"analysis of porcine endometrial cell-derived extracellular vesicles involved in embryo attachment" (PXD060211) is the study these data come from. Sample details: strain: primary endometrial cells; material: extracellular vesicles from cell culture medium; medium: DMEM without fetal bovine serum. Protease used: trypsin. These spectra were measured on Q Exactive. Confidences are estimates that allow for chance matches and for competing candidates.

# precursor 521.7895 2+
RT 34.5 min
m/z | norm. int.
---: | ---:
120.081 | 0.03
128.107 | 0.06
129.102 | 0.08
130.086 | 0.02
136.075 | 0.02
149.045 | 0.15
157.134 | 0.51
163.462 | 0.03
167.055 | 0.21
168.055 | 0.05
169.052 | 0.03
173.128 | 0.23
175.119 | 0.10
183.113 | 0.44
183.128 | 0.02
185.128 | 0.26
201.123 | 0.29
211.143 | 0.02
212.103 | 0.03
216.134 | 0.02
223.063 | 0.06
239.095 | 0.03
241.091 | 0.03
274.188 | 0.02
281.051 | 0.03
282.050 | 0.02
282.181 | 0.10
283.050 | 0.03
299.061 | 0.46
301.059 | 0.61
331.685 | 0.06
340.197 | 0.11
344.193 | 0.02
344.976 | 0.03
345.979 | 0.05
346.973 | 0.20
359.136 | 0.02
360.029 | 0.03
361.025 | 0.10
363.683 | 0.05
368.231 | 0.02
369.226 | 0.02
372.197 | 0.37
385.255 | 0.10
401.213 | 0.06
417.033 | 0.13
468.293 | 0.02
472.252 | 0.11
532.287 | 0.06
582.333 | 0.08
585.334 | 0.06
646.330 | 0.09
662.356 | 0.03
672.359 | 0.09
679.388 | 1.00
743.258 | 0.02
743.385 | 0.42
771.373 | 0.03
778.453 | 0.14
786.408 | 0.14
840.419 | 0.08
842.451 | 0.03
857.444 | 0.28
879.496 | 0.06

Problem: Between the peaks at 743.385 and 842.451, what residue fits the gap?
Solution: The interval measures 99.066 and matches valine (V), residue mass 99.068.

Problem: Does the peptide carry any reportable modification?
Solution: Yes, record oxidation on M6.

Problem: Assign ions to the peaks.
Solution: 175.119 y1+ +R, 385.255 y3+ +PI, 532.287 y4+ +M(+15.99), 646.330 y5+ +N, 743.385 y6+ +P, 372.197 y6++, 842.451 y7+ +V, 472.252 y8++ +T, 201.123 b2+ +VT, 368.231 y3-NH3+, 468.293 y4-CH4SO+, 582.333 y5-CH4SO+, 679.388 y6-CH4SO+, 340.197 y6-CH4SO++, 363.683 y6-NH3++, 778.453 y7-CH4SO+, 183.113 b2-H2O+, 282.181 b3-H2O+, 173.128 a2+, 359.136 internal-PNM(+15.99)

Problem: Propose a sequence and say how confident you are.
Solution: VTVPNM(+15.99)PIR
Match probability: 99%

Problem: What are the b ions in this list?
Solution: b2.

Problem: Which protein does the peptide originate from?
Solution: Adiponectin (Q6VFT9), residues 92 to 100.